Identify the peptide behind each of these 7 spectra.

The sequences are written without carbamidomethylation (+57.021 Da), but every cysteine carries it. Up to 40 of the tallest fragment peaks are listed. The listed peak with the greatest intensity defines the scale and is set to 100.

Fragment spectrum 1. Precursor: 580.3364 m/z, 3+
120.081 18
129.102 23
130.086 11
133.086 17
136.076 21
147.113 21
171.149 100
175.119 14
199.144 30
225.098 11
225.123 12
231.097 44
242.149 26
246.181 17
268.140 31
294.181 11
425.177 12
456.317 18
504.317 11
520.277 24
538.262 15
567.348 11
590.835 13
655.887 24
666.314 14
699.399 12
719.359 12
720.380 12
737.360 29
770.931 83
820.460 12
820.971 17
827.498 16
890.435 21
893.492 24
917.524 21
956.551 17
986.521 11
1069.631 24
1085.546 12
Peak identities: 129.102 y_1-H2O; 130.086 y_1-NH3; 147.113 y_1; 171.149 a_2; 199.144 b_2; 231.097 int. TE; 242.149 int. IQ; 246.181 y_2; 456.317 y_4; 567.348 y_5-NH3; 590.835 y_10-NH3^2+; 655.887 y_11^2+; 699.399 y_6; 770.931 y_13^2+; 820.460 y_14^2+; 827.498 y_7; 956.551 y_8; 1069.631 y_9
Matches:
1) VVTEIQLEKDQPLVK 99%
Molecular formula: C78H135N19O25
Monoisotopic mass: 1737.9877 Da
Error: -0.2 ppm
From protein: Mediator of DNA damage checkpoint protein 1 (MDC1, Q14676)

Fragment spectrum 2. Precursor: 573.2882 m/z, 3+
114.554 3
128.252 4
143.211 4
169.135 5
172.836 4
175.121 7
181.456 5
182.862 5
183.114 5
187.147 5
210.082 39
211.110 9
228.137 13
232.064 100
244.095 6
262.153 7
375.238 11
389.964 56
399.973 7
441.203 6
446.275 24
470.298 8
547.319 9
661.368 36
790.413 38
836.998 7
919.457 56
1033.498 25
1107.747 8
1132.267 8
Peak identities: 175.121 y_1; 228.137 int. IN; 244.095 int. NE; 262.153 y_2; 375.238 y_3; 446.275 y_4; 547.319 y_5; 661.368 y_6; 790.413 y_7; 919.457 y_8; 1033.498 y_9
Matches:
1) (carb)-N(deam)PTSKINEENTAISR 90%
2) (carb)-NPTSKIN(deam)EENTAISR 5%
The doubt is over which residue is modified.
Molecular formula: C69H116N22O29
Monoisotopic mass: 1716.8279 Da
Error: +8.7 ppm
From protein: UDP-glucose:glycoprotein glucosyltransferase 2 (UGGT2, Q9NYU1)

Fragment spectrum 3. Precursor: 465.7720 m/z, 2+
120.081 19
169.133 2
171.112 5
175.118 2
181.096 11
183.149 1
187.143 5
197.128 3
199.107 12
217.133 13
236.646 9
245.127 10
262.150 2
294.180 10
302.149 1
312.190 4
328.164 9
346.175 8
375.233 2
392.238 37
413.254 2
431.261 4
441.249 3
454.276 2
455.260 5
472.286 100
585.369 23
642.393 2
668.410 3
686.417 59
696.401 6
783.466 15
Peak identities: 120.081 immonium F; 171.112 int. PT-CO; 175.118 y_1; 181.096 int. PT-H2O; 199.107 int. PT; 217.133 a_2; 236.646 y_4^2+; 245.127 b_2; 262.150 y_2; 294.180 int. PTI-H2O; 312.190 int. PTI; 328.164 b_3-H2O; 346.175 b_3; 375.233 y_3; 392.238 y_7^2+; 441.249 b_4-H2O; 454.276 y_4-H2O; 455.260 y_4-NH3; 472.286 y_4; 585.369 y_5; 668.410 y_6-H2O; 686.417 y_6; 783.466 y_7
Matches:
1) FPTIPLSR 99%
Molecular formula: C44H71N11O11
Monoisotopic mass: 929.5335 Da
Error: -4.3 ppm

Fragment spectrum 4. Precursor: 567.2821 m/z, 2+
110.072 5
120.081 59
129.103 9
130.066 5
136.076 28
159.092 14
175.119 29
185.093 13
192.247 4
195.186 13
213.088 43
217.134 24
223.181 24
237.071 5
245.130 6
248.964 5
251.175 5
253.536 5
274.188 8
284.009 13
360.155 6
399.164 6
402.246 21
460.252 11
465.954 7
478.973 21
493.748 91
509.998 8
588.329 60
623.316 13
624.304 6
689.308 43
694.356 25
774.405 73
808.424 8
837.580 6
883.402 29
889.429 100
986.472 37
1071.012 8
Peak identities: 120.081 immonium F; 159.092 immonium W; 175.119 y_1; 185.093 int. PD-CO; 213.088 int. PD; 217.134 a_2; 245.130 b_2; 274.188 y_2; 360.155 b_3; 399.164 int. PDW; 402.246 y_3; 493.748 y_7^2+; 588.329 y_4; 774.405 y_5; 889.429 y_6
Matches:
1) FPDWWQVR 99%
Molecular formula: C56H72N14O12
Monoisotopic mass: 1132.5454 Da
Error: +3.7 ppm
From protein: Cytoplasmic tyrosine-protein kinase BMX (BMX, P51813)

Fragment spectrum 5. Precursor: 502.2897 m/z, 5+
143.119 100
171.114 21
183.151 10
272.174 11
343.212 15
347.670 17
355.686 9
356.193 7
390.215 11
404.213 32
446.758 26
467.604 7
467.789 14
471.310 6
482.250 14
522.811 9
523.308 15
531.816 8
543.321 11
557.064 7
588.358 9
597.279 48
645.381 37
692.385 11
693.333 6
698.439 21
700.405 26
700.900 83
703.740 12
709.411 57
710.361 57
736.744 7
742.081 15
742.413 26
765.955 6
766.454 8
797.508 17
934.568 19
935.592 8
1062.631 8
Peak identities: 143.119 a_2; 171.114 b_2; 272.174 y_2; 343.212 y_3; 467.789 y_8^2+; 471.310 y_4; 523.308 y_9-NH3^2+; 531.816 y_9^2+; 543.321 y_14^3+; 588.358 y_10^2+; 645.381 y_11^2+; 692.385 b_7-NH3; 698.439 y_6; 700.900 y_12-NH3^2+; 703.740 y_19^3+; 709.411 b_7; 742.081 y_20^3+; 742.413 y_20^3+ isotope; 765.955 y_13^2+; 766.454 y_13^2+ isotope; 797.508 y_7; 934.568 y_8; 1062.631 y_9
Matches:
1) GILDGRPGNPLQNLQHVNLKAPR 99%
Molecular formula: C109H183N37O31
Monoisotopic mass: 2506.3881 Da
Error: +9.6 ppm
From protein: TBC1 domain family member 14 (TBC1D14, Q9P2M4)

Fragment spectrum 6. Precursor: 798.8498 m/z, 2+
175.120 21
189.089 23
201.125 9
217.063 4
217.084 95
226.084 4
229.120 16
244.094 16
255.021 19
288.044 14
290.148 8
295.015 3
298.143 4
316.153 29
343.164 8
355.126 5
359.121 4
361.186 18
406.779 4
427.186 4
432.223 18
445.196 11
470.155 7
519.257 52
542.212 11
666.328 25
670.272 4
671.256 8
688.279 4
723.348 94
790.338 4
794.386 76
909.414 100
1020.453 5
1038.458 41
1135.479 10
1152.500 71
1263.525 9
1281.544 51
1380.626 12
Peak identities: 175.120 y_1; 189.089 a_2; 201.125 int. EV-CO; 217.084 b_2; 226.084 int. EN-H2O; 229.120 int. EV; 244.094 int. EN; 290.148 y_2; 298.143 b_3-H2O; 316.153 b_3; 343.164 int. VEN; 359.121 int. NED; 361.186 y_3; 427.186 b_4-H2O; 432.223 y_4; 445.196 b_4; 519.257 y_5; 542.212 b_5-NH3; 666.328 y_6; 670.272 b_6-H2O; 671.256 b_6-NH3; 688.279 b_6; 723.348 y_7; 790.338 p-NH3^2+; 794.386 y_8; 909.414 y_9; 1020.453 y_10-H2O; 1038.458 y_10; 1135.479 y_11-NH3; 1152.500 y_11; 1263.525 y_12-H2O; 1281.544 y_12; 1380.626 y_13
Matches:
1) SEVENEDAGFSAADR 99%
Molecular formula: C64H97N19O29
Monoisotopic mass: 1595.6700 Da
Error: +9.4 ppm
From protein: TBC1 domain family member 14 (TBC1D14, Q9P2M4)

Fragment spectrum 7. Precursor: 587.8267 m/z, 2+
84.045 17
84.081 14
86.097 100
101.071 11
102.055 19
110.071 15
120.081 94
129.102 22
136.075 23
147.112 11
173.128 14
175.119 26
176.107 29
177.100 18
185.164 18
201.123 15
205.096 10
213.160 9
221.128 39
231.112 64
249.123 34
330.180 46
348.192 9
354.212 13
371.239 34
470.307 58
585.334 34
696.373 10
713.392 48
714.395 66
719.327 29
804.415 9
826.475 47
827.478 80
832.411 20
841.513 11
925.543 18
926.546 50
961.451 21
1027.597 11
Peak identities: 84.045 immonium Q-NH3; 86.097 immonium L/I; 101.071 immonium Q; 120.081 immonium F; 173.128 int. TV-CO; 175.119 y_1; 185.164 int. VL-CO; 201.123 int. TV; 213.160 int. VL; 221.128 a_2; 231.112 b_2-H2O; 249.123 b_2; 330.180 b_3-H2O; 348.192 b_3; 354.212 y_3-NH3; 371.239 y_3; 470.307 y_4; 585.334 y_5; 713.392 y_6; 714.395 y_6 isotope; 826.475 y_7; 827.478 y_7 isotope; 925.543 y_8; 926.546 y_8 isotope
Matches:
1) FTVLQDVPVR as its M+1 isotope 90%
Molecular formula: C54H88N14O15
Monoisotopic mass: 1172.6554 Da
From protein: Alpha-2-macroglobulin (A2M, P01023)

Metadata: Material from Homo sapiens was analysed. Fragmentation: HCD.